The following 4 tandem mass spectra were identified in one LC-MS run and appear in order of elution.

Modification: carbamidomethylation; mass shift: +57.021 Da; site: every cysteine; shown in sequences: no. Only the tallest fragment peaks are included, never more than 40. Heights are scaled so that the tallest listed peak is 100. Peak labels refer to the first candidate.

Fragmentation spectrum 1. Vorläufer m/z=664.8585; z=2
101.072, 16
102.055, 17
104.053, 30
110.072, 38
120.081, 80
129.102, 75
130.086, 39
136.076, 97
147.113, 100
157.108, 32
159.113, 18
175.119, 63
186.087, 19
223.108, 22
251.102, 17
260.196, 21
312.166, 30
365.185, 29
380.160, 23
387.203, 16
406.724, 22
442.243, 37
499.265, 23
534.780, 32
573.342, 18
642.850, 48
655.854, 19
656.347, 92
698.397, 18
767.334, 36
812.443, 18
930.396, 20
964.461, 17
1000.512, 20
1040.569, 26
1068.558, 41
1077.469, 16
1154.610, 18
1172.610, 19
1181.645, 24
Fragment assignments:
* 656.35 = parent-NH3^2
* 175.12 = y1
* 157.11 = y1-H2O
* 312.17 = y3-NH3
* 1000.51 = b9
* 1172.61 = y11
* 655.85 = parent-H2O^2
* 1154.61 = b11
* 102.06 = imm E
Candidates, best first:
1. RGAEIIVCTPGR (0.90)
Modifications: only the fixed ones | Formula: C55H97N19O17S | Calculated monoisotopic mass: 1327.7031 Da | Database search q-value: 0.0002 | Observed mass: 1327.702 Da | Order not fixed by the main ion series: G2-T9, P10-G11
Probably mixed in: RPYAPINANAIK (2+), giving y1 147.11, y2 260.20, b6 698.40, b7 812.44, b10 1068.56, b11 1181.65

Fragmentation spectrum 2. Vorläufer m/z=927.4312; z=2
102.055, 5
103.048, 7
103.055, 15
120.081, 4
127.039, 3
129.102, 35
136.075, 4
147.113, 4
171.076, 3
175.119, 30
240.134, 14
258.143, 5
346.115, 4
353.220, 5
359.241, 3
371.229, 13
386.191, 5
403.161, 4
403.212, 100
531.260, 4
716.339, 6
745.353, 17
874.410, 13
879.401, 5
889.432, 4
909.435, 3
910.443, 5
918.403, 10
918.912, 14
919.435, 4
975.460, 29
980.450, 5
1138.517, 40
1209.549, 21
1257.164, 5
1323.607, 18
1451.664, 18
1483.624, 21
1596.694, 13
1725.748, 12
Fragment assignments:
* 403.21 = y3
* 1138.52 = y9
* 175.12 = y1
* 975.46 = y8
* 1483.62 = y12
* 1209.55 = y10
* 1323.61 = y11
* 1451.66 = b12
* 745.35 = y6
* 240.13 = b2-H2O
* 918.91 = parent-NH3^2
* 1596.69 = y13
* 371.23 = b3
* 874.41 = y7
* 1725.75 = y14
* 716.34 = b6
* 353.22 = b3-H2O
* 879.40 = b7
* 980.45 = b8
* 102.06 = imm E
* 258.14 = b2
* 386.19 = y3-NH3
* 136.08 = imm Y
* 403.16 = int. EIC
* 531.26 = b4
* 346.12 = int. CNA
Candidates, best first:
1. KEICNAYTELNDPMR (0.99)
Modifications: only the fixed ones | Formula: C77H124N22O27S2 | Calculated monoisotopic mass: 1852.8448 Da | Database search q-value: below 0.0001 | Observed mass: 1852.848 Da | Order not fixed by the main ion series: L10-D12, P13-M14

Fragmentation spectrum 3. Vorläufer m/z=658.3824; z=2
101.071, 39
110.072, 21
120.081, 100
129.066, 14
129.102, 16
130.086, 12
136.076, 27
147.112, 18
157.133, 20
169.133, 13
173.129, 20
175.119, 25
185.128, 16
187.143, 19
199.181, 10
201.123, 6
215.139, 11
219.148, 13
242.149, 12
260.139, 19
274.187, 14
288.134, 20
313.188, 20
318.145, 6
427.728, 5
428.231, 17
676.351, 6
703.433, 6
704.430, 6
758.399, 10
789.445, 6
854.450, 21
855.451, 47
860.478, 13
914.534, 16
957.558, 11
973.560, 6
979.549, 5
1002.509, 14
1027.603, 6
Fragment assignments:
* 101.07 = imm Q
* 175.12 = y1
* 187.14 = a2
* 860.48 = y8
* 215.14 = b2
* 789.45 = y7
* 973.56 = y9
* 676.35 = y6
Candidates, best first:
1. TLQLALDLVSSR (0.90)
Modifications: none | Formula: C57H102N16O19 | Calculated monoisotopic mass: 1314.7507 Da | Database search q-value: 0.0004 | Observed mass: 1314.750 Da | Order not fixed by the main ion series: T1-L2, D7-S11

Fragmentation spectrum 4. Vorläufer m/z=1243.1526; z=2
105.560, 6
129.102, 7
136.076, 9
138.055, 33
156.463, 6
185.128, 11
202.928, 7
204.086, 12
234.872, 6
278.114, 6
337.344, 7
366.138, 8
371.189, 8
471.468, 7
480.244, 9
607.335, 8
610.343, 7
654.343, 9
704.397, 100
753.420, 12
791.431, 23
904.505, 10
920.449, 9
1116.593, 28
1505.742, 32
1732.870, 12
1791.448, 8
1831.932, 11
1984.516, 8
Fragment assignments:
* 704.40 = y6
* 1505.74 = y14
* 1116.59 = y10
* 791.43 = y7
* 753.42 = b8
* 1732.87 = y16
* 185.13 = b2
* 1831.93 = y17
* 904.51 = y8
* 654.34 = b7
* 136.08 = imm Y
* 371.19 = b4
* 607.34 = y5
* 129.10 = y1-H2O
Candidates, best first:
1. LAADPSVVNLGQGFPDISPPTYVK (0.90)
Modifications: none | Formula: C114H177N27O35 | Calculated monoisotopic mass: 2484.2900 Da | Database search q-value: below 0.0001 | Observed mass: 2484.291 Da | Order not fixed by the main ion series: L1-A2, A3-D4, P5-V7, N9-L10, G11-F14, P15-D16, P20-K24

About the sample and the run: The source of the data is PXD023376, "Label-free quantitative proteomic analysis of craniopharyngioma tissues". The sample under study is from Homo sapiens. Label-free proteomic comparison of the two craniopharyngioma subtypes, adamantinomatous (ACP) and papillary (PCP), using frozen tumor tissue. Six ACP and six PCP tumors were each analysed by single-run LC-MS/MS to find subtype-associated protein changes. Experimental condition: material: tumor tissue; clinical group: adamantinomatous craniopharyngioma. Cleavage enzyme: trypsin. Instrument and fragmentation method: Q Exactive Plus, HCD.